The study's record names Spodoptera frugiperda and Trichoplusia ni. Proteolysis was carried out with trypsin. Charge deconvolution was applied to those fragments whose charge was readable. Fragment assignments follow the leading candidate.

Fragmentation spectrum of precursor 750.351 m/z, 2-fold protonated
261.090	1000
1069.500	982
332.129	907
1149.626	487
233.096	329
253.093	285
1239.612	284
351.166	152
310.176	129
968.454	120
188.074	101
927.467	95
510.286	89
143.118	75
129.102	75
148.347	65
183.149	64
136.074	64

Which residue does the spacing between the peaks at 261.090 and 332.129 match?
The distance between the peaks is 71.039, which fits the residue mass of alanine (A), 71.037.

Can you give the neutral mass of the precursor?
In daltons, 1498.687, from (m/z − 1.00728) × 2.

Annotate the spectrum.
310.176 y_2+, 510.286 y_4+, 968.454 y_8+, 1069.500 y_9+, 1239.612 y_11+, 261.090 b_2+, 332.129 b_3+, 129.102 y_1-H2O+, 233.096 a_2+, 136.074 imm Y

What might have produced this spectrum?
MEAVTDIDDTVYK (very high, 99%)